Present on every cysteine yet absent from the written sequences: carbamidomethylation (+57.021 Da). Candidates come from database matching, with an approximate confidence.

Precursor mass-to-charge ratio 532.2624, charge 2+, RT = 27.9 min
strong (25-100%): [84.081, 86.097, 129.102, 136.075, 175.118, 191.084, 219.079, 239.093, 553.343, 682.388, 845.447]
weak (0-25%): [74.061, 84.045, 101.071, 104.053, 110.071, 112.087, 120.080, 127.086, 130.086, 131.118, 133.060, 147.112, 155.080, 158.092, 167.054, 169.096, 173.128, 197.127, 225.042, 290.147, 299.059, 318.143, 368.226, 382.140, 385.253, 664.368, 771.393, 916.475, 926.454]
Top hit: M[Oxidation]AYEPAPIR
Match probability: 99%
Calculated monoisotopic mass: 1062.5168 Da
Precursor mass error: -6.2 ppm
Matched intensity: 65%
Bonds covered: 6 of 8
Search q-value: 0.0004
Taxon: Nitrospira moscoviensis
Residues whose order the peaks leave open: P5-A6, P7-I8
Explained peaks:
y1 175.12
y3 385.25
y5 553.34
y6 682.39
y7 845.45
y8 916.48
b2 219.08
b3 382.14
y1-17 158.09
y3-17 368.23
y6-18 664.37
b2-64 155.08
b3-64 318.14
a2 191.08
int PA 169.10
imm. E-18 84.05
imm. L/I 86.10
imm. M 104.05
imm. R-17 112.09
imm. Y 136.08

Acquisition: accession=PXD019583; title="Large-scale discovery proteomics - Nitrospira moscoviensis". Species: Nitrospira moscoviensis. Sample conditions: run type: fraction series; strain: M-1; genome: NZ_CP011801.1; material: cells; medium: NOB mineral salts medium with nitrite; setting: membrane bioreactor, steady state; extract: soluble protein fraction, high pH reversed-phase fractionated; fraction: high pH fraction 3. The proteins had been digested by trypsin. Mass spectrometer: Q Exactive.